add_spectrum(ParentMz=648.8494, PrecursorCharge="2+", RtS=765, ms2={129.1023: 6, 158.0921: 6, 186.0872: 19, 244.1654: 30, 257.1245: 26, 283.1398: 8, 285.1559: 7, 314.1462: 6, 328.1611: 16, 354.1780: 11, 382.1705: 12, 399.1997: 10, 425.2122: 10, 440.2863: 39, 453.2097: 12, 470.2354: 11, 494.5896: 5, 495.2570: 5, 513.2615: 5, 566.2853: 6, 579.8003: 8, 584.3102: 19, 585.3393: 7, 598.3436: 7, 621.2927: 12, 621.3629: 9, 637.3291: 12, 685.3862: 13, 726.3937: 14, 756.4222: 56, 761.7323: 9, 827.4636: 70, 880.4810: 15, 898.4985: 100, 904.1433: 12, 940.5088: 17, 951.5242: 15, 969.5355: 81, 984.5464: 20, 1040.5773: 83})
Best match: NAAAAAAASGTPVPK
P(correct): 99%
Modified residues: none; Elemental formula: C55H93N17O19; Calculated mass: 1295.6834 Da; Matched intensity: 76%; From protein: NmrA-like domain-containing protein (CHLRE_02g142146v5, A8JDK2); Residues: 39-53; Species: Chlamydomonas reinhardtii; Termini: one end was not made by the enzyme; Residues whose order the peaks leave open: N1-A2, S9-T11, P12-V13, P14-K15
Identified fragments: {"244.17": "y2", "440.29": "y4", "685.39": "y7", "756.42": "y8", "827.46": "y9", "898.50": "y10", "969.54": "y11", "1040.58": "y12", "186.09": "b2", "257.12": "b3", "328.16": "b4", "399.20": "b5", "470.24": "b6", "129.10": "y1-18", "880.48": "y10-18", "951.52": "y11-18", "382.17": "b5-17", "453.21": "b6-17", "158.09": "a2", "285.16": "internal AAAA"}

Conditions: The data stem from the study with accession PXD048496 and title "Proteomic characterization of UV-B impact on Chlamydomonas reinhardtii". The material is from Chlamydomonas reinhardtii. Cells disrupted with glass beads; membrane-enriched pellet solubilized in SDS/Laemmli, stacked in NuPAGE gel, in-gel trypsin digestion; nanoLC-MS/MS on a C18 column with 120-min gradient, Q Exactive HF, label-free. Recorded for this sample: material: cells, membrane-enriched pellet; treatment: control (UV-B blocked); time: 16 h; medium: High Salt Medium. Protease used: trypsin. Data acquired on Q Exactive HF.